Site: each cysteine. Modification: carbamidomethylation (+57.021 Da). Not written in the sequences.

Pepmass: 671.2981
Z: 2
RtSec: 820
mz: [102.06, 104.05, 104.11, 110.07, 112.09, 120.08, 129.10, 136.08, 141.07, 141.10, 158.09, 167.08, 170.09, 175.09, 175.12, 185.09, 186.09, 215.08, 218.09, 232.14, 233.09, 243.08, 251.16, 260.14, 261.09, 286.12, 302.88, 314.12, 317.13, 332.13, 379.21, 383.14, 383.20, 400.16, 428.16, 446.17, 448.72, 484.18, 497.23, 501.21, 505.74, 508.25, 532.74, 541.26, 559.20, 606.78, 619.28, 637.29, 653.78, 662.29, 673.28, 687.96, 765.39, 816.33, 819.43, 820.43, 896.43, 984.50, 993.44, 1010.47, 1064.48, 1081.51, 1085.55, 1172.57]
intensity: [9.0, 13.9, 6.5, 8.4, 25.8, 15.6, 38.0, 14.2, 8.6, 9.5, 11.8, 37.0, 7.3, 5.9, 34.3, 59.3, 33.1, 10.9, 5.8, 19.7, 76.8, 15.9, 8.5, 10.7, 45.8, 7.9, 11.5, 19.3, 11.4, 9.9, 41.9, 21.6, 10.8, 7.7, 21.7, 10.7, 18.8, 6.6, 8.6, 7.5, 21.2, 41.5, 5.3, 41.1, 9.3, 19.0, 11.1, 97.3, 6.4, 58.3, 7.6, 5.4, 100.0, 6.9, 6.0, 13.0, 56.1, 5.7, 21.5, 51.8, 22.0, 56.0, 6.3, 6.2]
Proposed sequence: EMANMKEEFGR
Probability correct: 0.99
Modified residues: none
Molecular formula: C55H88N16O19S2
Precursor mass error: -2.7 ppm
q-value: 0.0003
Protein's organism: Mus musculus
What each peak is: 175.12 y1 +R, 232.14 y2 +G, 379.21 y3 +F, 508.25 y4 +E, 637.29 y5 +E, 765.39 y6 +K, 383.20 y6++, 896.43 y7 +M, 448.72 y7++, 1010.47 y8 +N, 505.74 y8++, 1081.51 y9 +A, 541.26 y9++, 606.78 y10++ +M, 261.09 b2 +EM, 332.13 b3 +A, 446.17 b4 +N, 158.09 y1-NH3, 619.28 y5-H2O, 993.44 y8-NH3, 497.23 y8-NH3++, 1064.48 y9-NH3, 532.74 y9-NH3++, 243.08 b2-H2O, 314.12 b3-H2O, 428.16 b4-H2O, 559.20 b5-H2O, 816.33 b7-H2O, 102.06 a1, 233.09 a2, 662.29 precursor-H2O++, 186.09 int AN, 260.14 int MK, 317.13 int MAN, 104.05 imm. M, 112.09 imm. R-NH3, 120.08 imm. F

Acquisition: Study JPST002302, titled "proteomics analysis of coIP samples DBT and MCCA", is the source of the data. Origin (species): Mus musculus. Recorded for this sample: treatment: anti-MCCA antibody pull-down. Digest: trypsin. Fragmentation was carried out by HCD, with Q Exactive as the instrument.